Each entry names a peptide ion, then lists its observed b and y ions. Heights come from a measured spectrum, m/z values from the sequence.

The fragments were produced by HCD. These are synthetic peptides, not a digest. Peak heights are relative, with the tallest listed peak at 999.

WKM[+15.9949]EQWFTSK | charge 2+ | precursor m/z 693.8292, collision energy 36
147.11 614 y1
234.14 981 y2
315.18 403 b2
335.19 999 y3
462.22 88 b3
482.26 719 y4
600.79 350 y9^2
668.34 579 y5
719.32 53 b5
796.40 333 y6
925.44 596 y7
1072.48 648 y8

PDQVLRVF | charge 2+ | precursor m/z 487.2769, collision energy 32
166.09 100 y1
213.09 280 b2
341.15 280 b3
355.20 140 b6^2
404.74 30 b7^2
421.26 120 y3
440.21 40 b4
534.34 390 y4
633.41 340 y5
709.40 30 b6
761.47 659 y6
876.49 999 y7

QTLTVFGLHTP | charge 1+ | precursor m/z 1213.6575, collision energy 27
354.18 280 y3
444.25 40 b4
467.26 50 y4
524.28 150 y5
543.31 50 b5
671.35 170 y6
770.42 40 y7
860.49 110 b8
871.47 50 y8
997.55 500 b9
1098.59 999 b10

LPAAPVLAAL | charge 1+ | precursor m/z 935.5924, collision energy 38
132.10 42 y1
203.14 229 y2
211.14 624 b2
274.18 62 y3
282.18 999 b3
353.22 812 b4
387.26 62 y4
450.27 270 b5
549.34 562 b6
583.38 83 y6
662.42 62 b7
733.46 21 b8

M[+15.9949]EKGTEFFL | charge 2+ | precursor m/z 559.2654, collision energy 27
132.10 200 y1
277.09 20 b2
279.17 420 y2
346.65 30 b6^2
405.18 10 b3
420.18 180 b7^2
426.24 20 y3
462.20 20 b4
493.72 70 b8^2
692.29 250 b6
839.36 999 b7
841.45 20 y7
986.43 220 b8

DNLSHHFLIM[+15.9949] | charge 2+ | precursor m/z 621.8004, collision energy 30
166.05 999 y1
230.08 430 b2
279.14 689 y2
284.13 10 b5^2
343.16 60 b3
352.66 30 b6^2
392.22 70 y3
426.19 330 b7^2
430.19 20 b4
482.74 529 b8^2
507.27 50 y8^2
539.28 200 b9^2
564.29 40 y9^2
567.25 70 b5
704.31 230 b6
813.41 60 y6
851.38 330 b7
900.44 140 y7
964.46 480 b8
1013.52 40 y8
1077.55 180 b9

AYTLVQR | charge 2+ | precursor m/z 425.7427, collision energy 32
175.12 350 y1
235.11 180 b2
303.18 170 y2
336.16 70 b3
402.25 490 y3
515.33 420 y4
616.38 999 y5
676.37 10 b6
779.44 50 y6

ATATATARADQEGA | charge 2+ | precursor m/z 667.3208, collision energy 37
147.08 330 y2
173.09 849 b2
244.13 120 b3
276.12 50 y3
345.18 140 b4
404.18 20 y4
416.21 40 b5
517.26 20 b6
744.40 160 b8
746.34 190 y7
817.38 360 y8
918.43 999 y9
930.46 310 b10
989.46 829 y10
1058.52 130 b11
1090.51 639 y11
1161.55 440 y12
1187.57 50 b12

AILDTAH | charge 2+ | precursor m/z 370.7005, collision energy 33
156.08 999 y1
185.13 120 b2
227.11 220 y2
328.16 140 y3
443.19 200 y4
556.27 260 y5

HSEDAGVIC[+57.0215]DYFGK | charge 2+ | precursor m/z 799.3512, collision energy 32
147.11 230 y1
204.13 849 y2
225.10 999 b2
348.65 30 b7^2
351.20 709 y3
354.14 140 b3
405.19 80 b8^2
469.17 340 b4
485.21 10 b9^2
514.27 490 y4
540.20 220 b5
597.23 210 b6
629.29 190 y5
696.29 579 b7
789.32 410 y6
809.38 350 b8
902.41 300 y7
969.41 50 b9
1001.48 50 y8
1058.50 180 y9
1084.44 350 b10
1129.53 170 y10
1244.56 110 y11
1247.50 160 b11
1373.60 170 y12
1394.57 70 b12
1451.59 30 b13
1460.64 270 y13